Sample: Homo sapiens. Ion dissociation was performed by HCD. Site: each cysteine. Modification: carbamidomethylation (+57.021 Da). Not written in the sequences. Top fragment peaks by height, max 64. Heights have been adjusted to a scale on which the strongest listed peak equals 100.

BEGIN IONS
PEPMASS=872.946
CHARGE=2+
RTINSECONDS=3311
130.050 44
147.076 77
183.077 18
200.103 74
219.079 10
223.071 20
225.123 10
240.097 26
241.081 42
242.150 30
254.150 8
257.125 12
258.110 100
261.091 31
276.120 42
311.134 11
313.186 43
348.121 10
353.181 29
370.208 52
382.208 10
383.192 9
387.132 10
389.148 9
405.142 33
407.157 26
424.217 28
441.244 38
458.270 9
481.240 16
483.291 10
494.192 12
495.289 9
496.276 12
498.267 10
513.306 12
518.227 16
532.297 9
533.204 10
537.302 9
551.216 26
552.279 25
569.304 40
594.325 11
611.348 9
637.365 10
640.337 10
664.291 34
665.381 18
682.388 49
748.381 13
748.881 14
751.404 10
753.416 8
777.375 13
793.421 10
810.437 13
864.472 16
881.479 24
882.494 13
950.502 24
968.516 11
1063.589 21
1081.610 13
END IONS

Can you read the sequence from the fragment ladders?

The neutral mass is 1743.877 Da for the 2+ precursor at m/z 872.946.

We read the y series from the C-terminus, starting from water plus a proton (19.018):
y1 147.076: +128.058 = Q
y2 276.120: +129.044 = E
y3 407.157: +131.037 = M
y4 494.192: +87.035 = S
y5 551.216: +57.024 = G
y6 664.291: +113.075 = L/I
y7 777.375: +113.084 = L/I
From the final y ion to the full peptide (MH+): 967.51 = a stretch of undetermined residues

With a proton (1.007) as the starting point, the b ladder from the N-terminus reads:
b2 200.103: +199.096 = possibly A + Q
b3 313.186: +113.083 = L/I
b4 441.244: +128.058 = Q
b5 569.304: +128.060 = Q
b6 682.388: +113.084 = L/I
b7 810.437: +128.049 = Q
b8 881.479: +71.042 = A
b9 968.516: +87.037 = S
b10 1081.610: +113.094 = L/I

What the steps support is <gap 199.096>LQQLQASLLGSMEQ; they leave the rest open. L stands for leucine or isoleucine, which have the same mass.

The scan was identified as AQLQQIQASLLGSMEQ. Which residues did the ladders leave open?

199.096 = AQ (calculated 199.096)
Whole peptide: calculated 1743.883 Da, measured 1743.877.

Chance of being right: 0.99
Peak annotations: 258.110: y2-H2O, 147.076: y1, 200.103: b2, 370.208: int. QLQ, 682.388: b6, 130.050: y1-NH3, 313.186: b3, 276.120: y2, 569.304: b5, 441.244: b4, 664.291: y6, 405.142: int. GSME, 261.091: int. ME, 242.150: int. QL, 424.217: b4-NH3, 407.157: y3, 551.216: y5, 552.279: b5-NH3, 881.479: b8, 950.502: b9-H2O, 1063.589: b10-H2O, 183.077: b2-NH3, 864.472: b8-NH3, 1081.610: b10, 810.437: b7, 777.375: y7, 257.125: int. QQ, 494.192: y4, 968.516: b9, 483.291: int. LQQI, 498.267: int. QLQQ, 793.421: b7-NH3, 533.204: y5-H2O, 348.121: int. SME, 219.079: int. SM, 389.148: y3-H2O